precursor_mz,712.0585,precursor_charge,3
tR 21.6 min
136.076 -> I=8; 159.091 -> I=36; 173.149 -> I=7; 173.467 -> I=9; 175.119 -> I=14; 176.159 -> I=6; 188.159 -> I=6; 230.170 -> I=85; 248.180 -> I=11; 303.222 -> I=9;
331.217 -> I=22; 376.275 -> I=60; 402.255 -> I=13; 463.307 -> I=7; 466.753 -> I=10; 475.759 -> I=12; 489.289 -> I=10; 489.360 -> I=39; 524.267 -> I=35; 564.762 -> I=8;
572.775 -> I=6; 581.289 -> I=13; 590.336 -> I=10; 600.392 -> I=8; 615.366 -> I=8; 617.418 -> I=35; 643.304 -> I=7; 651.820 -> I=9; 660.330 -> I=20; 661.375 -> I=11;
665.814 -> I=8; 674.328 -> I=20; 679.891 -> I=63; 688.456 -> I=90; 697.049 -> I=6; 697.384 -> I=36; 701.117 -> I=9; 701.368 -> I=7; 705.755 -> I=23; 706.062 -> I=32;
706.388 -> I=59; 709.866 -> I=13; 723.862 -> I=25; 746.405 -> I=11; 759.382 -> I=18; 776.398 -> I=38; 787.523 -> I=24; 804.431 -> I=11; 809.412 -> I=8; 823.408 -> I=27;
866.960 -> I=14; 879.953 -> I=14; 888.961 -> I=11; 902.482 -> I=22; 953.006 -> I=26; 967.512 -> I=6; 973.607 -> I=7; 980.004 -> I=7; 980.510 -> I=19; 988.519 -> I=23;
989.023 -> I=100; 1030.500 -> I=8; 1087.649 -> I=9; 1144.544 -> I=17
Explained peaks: y1 at 376.275, y2 at 489.360, y3 at 617.418, y4 at 688.456, y5 at 787.523, y6 at 973.607, y7 at 1087.649, y9++ at 679.891, y13++ at 866.960, y14++ at 902.482, b1 at 331.217, b2 at 402.255, b3 at 489.289, b4 at 590.336, b5 at 661.375, b6 at 776.398, b7++ at 466.753, b8++ at 524.267, b9++ at 581.289, b10++ at 674.328, b11++ at 723.862, b12++ at 759.382, b13++ at 823.408, b14++ at 879.953, y3-NH3 at 600.392, b8-NH3 at 1030.500, b9-NH3 at 1144.544, b9-NH3++ at 572.775, b10-NH3++ at 665.814, a1 at 303.222, precursor-H2O+++ at 706.062, precursor-NH3+++ at 706.388, Imm-W at 159.091, tag ion at 230.170
Sequence: [TMT6plex]-TASTADRDNWVAQLK[TMT6plex]
ID confidence: 99%
Runners-up: none
PTMs: a TMT 6/10/11-plex tag on the N-terminus and a TMT 6/10/11-plex tag on K15
Chemical formula: C87[13C]8H154N24[15N]2O29
Monoisotopic mass: 2133.1584 Da
Mass error: -2.2 ppm
Share of listed intensity explained: 67%
Bonds covered: 14 of 14
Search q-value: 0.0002
Protein's organism: Chaetomium thermophilum
Measured neutral mass: 2133.154 Da
Stretches of unproven order: none

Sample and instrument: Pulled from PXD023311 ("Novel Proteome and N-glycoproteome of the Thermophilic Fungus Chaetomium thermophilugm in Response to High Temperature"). Organism: Thermochaetoides thermophila. The sample: strain: CGMCC 3.17990; material: mycelium; medium: CCM medium; time: 3 days growth; temperature: 30, 50 and 55 °C mixed in one TMT set; fraction: 9. Digestion was done with trypsin. Tandem mass spectra were obtained on Q Exactive Plus by means of HCD fragmentation.